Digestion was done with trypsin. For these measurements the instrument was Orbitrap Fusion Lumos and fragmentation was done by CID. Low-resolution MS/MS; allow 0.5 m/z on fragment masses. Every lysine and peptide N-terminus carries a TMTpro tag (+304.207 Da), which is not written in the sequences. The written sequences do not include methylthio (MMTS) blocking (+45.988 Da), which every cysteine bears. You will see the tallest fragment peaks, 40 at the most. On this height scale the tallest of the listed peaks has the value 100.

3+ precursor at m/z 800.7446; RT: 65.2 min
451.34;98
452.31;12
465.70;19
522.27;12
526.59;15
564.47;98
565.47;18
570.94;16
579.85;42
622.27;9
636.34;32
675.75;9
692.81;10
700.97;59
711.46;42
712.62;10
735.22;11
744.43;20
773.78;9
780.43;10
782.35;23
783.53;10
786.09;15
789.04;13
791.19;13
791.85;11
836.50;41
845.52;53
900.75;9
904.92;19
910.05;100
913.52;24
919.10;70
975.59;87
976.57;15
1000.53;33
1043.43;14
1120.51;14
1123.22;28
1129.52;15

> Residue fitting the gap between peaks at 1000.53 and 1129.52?
The peaks are 128.99 apart, matching glutamate (E) with residue mass 129.04.

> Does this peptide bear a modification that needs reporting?
No.

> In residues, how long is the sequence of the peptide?
Peptide length = 16 residues.

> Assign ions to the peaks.
| m/z | ion |
|---|---|
| 451.34 | y(1) |
| 452.31 | y(1) M+1 |
| 465.70 | b(6)++ |
| 522.27 | b(7)++ |
| 564.47 | y(2) |
| 565.47 | y(2) M+1 |
| 570.94 | b(8)-H2O++ |
| 579.85 | b(8)++ |
| 622.27 | y(8)++ |
| 636.34 | b(9)++ |
| 700.97 | b(10)++ |
| 711.46 | y(3) |
| 712.62 | y(3) M+1 |
| 744.43 | b(11)++ |
| 836.50 | b(13)-H2O++ |
| 845.52 | b(13)++ |
| 910.05 | b(14)-H2O++ |
| 913.52 | y(5) |
| 919.10 | b(14)++ |
| 975.59 | b(15)++ |
| 1000.53 | y(6) |
| 1043.43 | b(7) |
| 1129.52 | y(7) |

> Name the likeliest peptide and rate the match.
SHDDGNIDLESDSFLK (prob. 0.99)

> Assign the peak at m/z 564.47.
m/z 564.47 is labelled y(2), which refers to the last 2 residues (LK), charge 1+.

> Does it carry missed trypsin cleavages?
There are none.

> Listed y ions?
y1, y2, y3, y5, y6, y7 and y8.

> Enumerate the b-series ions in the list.
b6, b7, b8, b9, b10, b11, b13, b14 and b15.